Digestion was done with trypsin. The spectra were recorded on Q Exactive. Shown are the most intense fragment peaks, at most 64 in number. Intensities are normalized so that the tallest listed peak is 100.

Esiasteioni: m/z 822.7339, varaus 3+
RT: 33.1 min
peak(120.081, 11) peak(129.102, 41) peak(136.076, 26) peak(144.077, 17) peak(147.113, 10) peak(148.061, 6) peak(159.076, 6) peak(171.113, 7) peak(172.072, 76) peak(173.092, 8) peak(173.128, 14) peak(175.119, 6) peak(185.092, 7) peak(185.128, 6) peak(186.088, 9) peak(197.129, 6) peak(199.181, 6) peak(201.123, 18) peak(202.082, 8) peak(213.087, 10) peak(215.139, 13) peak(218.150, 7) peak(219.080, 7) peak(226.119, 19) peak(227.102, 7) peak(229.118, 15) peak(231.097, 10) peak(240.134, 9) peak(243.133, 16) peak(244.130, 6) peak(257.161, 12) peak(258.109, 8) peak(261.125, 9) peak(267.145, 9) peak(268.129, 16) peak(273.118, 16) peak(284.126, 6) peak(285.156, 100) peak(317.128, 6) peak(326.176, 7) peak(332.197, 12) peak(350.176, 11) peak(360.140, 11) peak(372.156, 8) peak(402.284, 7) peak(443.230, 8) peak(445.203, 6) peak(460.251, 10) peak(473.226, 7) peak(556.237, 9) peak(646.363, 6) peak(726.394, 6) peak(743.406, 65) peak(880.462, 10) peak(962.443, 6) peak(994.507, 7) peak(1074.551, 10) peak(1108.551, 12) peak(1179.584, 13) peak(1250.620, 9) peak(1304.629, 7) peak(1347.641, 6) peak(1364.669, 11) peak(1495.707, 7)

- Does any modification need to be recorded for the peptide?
  Modifications to report: none.

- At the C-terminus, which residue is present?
  K, that is, lysine.

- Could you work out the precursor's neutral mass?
  Evaluating 3 × (m/z − 1.00728) gives 2465.180 Da.

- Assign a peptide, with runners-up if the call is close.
  NGILETASNAMNAANNHPSVQNAK
Assignment confidence: near certain, 99%

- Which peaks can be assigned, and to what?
  129.102 is y1-H2O; 144.077 is a2; 147.113 is y1; 159.076 is internal-AS; 171.113 is internal-GI; 172.072 is b2; 173.092 is internal-TA; 185.092 is internal-PS; 186.088 is internal-NA; 201.123 is y2-NH3; 202.082 is internal-SN; 213.087 is internal-ET-H2O; 215.139 is internal-LE-CO; 218.150 is y2; 231.097 is internal-ET; 243.133 is internal-LE; 257.161 is a3; 267.145 is b3-H2O; 268.129 is b3-NH3; 273.118 is internal-ASN; 285.156 is b3; 317.128 is internal-NAM; 443.230 is y4-NH3; 460.251 is y4; 743.406 is y7; 880.462 is y8; 994.507 is y9; 1108.551 is y10; 1179.584 is y11; 1250.620 is y12; 1347.641 is y13-NH3; 1364.669 is y13; 1495.707 is y14

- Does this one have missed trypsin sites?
  No missed cleavages.